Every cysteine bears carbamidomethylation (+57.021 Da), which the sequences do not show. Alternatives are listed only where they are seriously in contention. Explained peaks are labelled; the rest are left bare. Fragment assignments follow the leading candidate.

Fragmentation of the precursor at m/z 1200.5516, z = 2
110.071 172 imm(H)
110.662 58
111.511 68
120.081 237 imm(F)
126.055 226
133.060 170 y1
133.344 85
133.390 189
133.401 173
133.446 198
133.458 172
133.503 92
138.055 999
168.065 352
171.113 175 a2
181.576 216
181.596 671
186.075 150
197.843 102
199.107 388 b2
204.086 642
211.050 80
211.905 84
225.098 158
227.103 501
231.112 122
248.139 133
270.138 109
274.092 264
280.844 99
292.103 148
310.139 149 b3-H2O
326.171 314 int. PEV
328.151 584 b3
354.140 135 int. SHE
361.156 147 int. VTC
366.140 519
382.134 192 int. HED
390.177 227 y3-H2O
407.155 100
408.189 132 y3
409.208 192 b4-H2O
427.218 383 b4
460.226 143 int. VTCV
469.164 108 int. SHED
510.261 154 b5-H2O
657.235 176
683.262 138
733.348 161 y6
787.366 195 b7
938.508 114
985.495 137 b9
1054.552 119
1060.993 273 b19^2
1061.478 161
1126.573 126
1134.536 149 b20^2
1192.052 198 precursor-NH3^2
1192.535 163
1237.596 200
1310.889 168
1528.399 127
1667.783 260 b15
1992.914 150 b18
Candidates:
1. TPEVTCVVVDVSHEDPEVQFN (0.90)
Molecular formula: C103H158N26O38S; Calculated monoisotopic mass: 2399.0951 Da; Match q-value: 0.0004; Specificity: one end was not made by the enzyme; Order not shown by the fragments: T1-P2, T5-V7, D10-D15, P16-V18

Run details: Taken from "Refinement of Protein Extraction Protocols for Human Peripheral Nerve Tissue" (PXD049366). Source organism: Homo sapiens. Recorded for this sample: material: sural nerve tissue, fresh frozen; extract: RIPA buffer, Bullet Blender. The peptides result from digestion with trypsin. The spectra come from Orbitrap Eclipse, and fragmentation was by HCD.